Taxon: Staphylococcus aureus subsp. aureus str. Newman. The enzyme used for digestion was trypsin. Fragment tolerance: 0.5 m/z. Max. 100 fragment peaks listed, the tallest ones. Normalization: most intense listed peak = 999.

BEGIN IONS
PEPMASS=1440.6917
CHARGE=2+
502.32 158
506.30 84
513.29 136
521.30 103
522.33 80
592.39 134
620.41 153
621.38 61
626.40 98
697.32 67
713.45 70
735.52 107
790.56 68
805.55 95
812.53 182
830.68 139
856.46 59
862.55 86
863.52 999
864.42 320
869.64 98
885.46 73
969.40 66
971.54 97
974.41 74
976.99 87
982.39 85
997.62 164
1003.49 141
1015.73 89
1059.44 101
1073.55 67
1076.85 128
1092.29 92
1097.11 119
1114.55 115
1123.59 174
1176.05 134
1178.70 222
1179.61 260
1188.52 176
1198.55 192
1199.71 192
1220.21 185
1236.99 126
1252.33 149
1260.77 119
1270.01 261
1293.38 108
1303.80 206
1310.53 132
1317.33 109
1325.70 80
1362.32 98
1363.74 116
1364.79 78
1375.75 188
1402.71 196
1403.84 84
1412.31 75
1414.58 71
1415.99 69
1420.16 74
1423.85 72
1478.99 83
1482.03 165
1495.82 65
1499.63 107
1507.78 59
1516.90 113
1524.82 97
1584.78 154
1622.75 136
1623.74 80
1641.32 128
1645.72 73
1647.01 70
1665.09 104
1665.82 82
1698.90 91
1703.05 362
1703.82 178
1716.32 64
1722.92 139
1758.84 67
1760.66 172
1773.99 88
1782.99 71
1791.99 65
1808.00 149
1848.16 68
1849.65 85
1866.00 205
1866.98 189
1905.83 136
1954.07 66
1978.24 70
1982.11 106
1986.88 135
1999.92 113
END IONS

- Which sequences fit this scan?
  1) GTVSGEIADGKYGENGFGYDPIFYVPK (high, 99%)

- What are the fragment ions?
  y4 506.30
y7 863.52
y10 1198.55
y12 1402.71
y13 1516.90
y14 1645.72
y15 1703.05
y16 1866.00
y26++ 1412.31
b9 830.68
b11 1015.73
b12 1178.70
y9-H2O 1123.59
b6-H2O 513.29
b7-H2O 626.40
b8-H2O 697.32
b9-H2O 812.53
b17-NH3 1665.82
b18-NH3 1722.92
b20-H2O 1999.92
a16 1507.78
b11-H2O or y17++ 997.62
y7 isotope 864.42
y12 isotope 1403.84
y16 isotope 1866.98

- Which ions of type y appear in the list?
  y4, y7, y10, y12, y13, y14, y15, y16 and y26.

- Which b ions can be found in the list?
  b9, b11 and b12.

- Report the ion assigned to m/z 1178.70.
  What appears at m/z 1178.70 is b12, namely the first 12 residues (GTVSGEIADGKY), charge 1+.